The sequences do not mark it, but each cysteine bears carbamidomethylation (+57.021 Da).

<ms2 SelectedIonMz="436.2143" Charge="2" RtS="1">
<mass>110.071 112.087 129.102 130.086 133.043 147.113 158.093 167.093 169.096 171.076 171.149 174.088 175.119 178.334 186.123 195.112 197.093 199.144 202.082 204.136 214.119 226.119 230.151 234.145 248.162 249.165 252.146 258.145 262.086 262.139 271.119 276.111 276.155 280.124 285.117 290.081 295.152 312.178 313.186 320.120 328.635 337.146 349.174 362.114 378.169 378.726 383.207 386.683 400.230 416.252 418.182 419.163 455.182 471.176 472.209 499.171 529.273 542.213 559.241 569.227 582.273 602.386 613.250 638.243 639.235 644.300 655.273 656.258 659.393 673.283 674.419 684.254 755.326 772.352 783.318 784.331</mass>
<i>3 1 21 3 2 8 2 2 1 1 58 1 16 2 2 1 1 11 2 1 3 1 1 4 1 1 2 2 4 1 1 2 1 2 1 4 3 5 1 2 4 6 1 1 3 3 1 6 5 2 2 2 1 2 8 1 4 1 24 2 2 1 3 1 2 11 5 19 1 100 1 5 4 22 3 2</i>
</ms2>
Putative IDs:
  VVNSCHR [99%]
PTMs: only the fixed ones; Molecular formula: C34H58N14O11S; Share of listed intensity explained: 71%; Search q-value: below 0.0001; Protein match: T-complex protein 1 subunit epsilon (CCT5, P48643); Protein positions: 177-183; Organism: Homo sapiens
What each peak is:
  110.071 immonium H
  112.087 immonium R-NH3
  133.043 immonium C(cam)
  158.093 y1-NH3
  171.149 a2
  174.088 NS-CO internal
  175.119 y1
  186.123 VN-CO internal
  199.144 b2
  202.082 NS internal
  214.119 VN internal
  271.119 y4-H2O(2+)
  280.124 y4(2+)
  295.152 y2-NH3
  312.178 y2
  313.186 b3
  328.635 y5-NH3(2+)
  337.146 y5(2+)
  362.114 NSC internal
  378.169 y6-NH3(2+)
  386.683 y6(2+)
  455.182 y3-NH3
  472.209 y3
  499.171 NSCH internal
  542.213 y4-NH3
  559.241 y4
  655.273 y5-H2O
  656.258 y5-NH3
  673.283 y5
  755.326 y6-NH3
  772.352 y6

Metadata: Source organism: Homo sapiens. Sample conditions: strain: HEK293T; material: cells; genotype: control vector; treatment: control (empty vector); extract: anti-Flag immunoprecipitation. Peptides were produced with trypsin as the protease. These are HCD spectra acquired on Orbitrap Fusion Lumos.